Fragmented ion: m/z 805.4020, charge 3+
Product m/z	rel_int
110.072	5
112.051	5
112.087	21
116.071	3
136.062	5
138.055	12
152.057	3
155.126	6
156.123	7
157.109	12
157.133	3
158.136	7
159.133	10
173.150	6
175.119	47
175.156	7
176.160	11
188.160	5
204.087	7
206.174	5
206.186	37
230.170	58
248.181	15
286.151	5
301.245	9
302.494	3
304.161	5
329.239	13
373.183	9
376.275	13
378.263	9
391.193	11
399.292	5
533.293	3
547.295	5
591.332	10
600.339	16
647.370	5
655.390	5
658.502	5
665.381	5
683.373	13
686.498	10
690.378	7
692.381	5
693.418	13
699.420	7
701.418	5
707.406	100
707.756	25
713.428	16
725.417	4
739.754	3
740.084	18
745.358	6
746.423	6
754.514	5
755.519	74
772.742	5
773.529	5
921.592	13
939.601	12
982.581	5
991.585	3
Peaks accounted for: 175.119 y1, 304.161 y2, 391.193 y3, 547.295 y4, 329.239 b1, 686.498 b2, 157.109 y1-H2O, 286.151 y2-H2O, 373.183 y3-H2O, 745.358 y6-H3PO4, 600.339 y8-H3PO4++, 755.519 b3-H3PO4, 378.263 b3-H3PO4++, 301.245 a1, 658.502 a2, 772.742 p-H3PO4+++, 112.087 R-NH3 immonium, 230.170 tag ion
Peptide: [+229.1629]-VK[+229.1629]S[+79.9663]PS[+79.9663]PK[+229.1629]S[+79.9663]ERSER - likely, 80%; alternatively [+229.1629]-VK[+229.1629]S[+79.9663]PS[+79.9663]PK[+229.1629]SERS[+79.9663]ER - unlikely, 15%
The doubt is over which residue is modified.
Protein match: U2 snRNP-associated SURP motif-containing protein (U2SURP, O15042) | Location: 944-956 | Taxon: Homo sapiens

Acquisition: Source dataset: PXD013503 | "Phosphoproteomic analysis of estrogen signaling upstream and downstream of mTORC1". The biological source of the sample is Homo sapiens. Acquired on Q Exactive.